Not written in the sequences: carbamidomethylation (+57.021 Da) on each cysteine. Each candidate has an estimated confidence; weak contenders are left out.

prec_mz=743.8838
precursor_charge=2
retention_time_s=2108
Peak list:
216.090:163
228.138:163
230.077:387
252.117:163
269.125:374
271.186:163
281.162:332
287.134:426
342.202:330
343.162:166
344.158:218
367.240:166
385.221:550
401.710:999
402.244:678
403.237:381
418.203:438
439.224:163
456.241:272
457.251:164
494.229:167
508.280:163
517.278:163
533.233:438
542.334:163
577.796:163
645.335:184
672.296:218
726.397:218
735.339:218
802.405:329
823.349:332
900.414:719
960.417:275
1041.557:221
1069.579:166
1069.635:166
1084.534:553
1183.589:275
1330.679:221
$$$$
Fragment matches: 401.710 (y6 2+); 900.414 (y7-NH3); 1084.534 (y9-NH3); 385.221 (internal DIR); 418.203 (y3); 533.233 (y4); 287.134 (b3); 230.077 (internal DN); 269.125 (b3-H2O); 342.202 (internal IDI); 802.405 (y6); 1183.589 (b11); 672.296 (y5-NH3); 1069.579 (b10); 439.224 (b5-H2O)
Candidate sequences:
- ASQVAIDIRDNER (90%)
PTMs: none; Calculated monoisotopic mass: 1485.7536 Da; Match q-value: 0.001

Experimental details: Organism of origin: Oncorhynchus mykiss. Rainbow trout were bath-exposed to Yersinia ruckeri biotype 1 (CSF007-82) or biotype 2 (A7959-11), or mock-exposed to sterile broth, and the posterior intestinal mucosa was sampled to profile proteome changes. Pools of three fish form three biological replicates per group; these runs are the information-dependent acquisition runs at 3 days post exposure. Recorded for this sample: material: posterior intestinal mucosa; treatment: Yersinia ruckeri biotype 2 (A7959-11) bath exposure; time: 3 days post exposure; extract: FASP tryptic digest. Proteolysis: trypsin. Run on TripleTOF 5600.